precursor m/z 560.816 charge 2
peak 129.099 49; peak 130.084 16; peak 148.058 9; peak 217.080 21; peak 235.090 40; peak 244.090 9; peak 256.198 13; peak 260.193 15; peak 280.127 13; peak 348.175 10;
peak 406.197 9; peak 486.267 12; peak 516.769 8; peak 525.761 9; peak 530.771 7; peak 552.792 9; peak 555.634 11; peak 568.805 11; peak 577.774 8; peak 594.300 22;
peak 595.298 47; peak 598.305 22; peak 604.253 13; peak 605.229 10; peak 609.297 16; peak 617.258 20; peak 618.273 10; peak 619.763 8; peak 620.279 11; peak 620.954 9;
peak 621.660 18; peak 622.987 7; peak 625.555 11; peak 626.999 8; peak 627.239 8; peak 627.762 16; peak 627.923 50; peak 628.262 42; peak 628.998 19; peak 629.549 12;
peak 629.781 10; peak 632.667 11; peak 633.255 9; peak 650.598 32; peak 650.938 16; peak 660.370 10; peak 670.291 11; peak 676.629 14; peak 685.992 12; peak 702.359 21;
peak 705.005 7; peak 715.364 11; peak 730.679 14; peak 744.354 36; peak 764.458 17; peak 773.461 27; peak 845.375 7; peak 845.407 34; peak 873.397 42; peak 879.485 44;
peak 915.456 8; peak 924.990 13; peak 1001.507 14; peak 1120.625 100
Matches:
#1 FKDGVLLISE	weak
Observed mass: 1119.617 Da
Peaks accounted for:
* 148.058 = y1+
* 235.090 = y2+
* 348.175 = y3+
* 660.370 = b6+
* 773.461 = b7+
* 217.080 = y2-H2O+
* 1120.625 = p+

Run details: The biological material was derived from Cuniculiplasma divulgatum. The digesting enzyme was trypsin.